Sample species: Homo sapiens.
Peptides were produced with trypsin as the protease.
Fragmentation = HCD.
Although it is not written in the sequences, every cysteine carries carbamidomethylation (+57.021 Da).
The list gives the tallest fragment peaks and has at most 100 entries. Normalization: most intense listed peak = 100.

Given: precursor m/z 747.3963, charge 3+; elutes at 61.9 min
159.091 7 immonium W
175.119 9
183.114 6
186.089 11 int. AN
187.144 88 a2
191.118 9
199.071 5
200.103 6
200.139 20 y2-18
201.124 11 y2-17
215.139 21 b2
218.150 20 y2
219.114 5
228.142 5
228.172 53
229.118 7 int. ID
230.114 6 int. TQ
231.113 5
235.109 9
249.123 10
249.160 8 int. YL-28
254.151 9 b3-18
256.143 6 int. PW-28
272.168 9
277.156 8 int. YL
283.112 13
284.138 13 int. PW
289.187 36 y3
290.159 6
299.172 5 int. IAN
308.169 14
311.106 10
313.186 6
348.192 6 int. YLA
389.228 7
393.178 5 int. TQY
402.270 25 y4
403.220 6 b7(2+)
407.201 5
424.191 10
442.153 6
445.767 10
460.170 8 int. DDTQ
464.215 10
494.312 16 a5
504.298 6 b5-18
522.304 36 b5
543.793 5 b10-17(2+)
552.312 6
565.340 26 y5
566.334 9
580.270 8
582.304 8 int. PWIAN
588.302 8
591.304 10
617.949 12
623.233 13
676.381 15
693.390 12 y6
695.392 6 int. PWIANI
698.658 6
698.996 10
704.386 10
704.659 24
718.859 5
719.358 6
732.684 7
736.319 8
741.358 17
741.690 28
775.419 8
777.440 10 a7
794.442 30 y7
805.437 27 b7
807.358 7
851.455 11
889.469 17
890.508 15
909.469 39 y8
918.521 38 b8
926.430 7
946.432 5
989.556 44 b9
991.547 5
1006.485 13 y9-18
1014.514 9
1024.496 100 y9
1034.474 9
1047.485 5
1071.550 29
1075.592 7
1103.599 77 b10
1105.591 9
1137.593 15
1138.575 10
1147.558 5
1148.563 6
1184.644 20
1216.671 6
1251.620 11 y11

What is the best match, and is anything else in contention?
TLGLHPWIANIDDTQYLAAK (0.99)

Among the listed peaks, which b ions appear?
b2, b5, b7, b8, b9 and b10.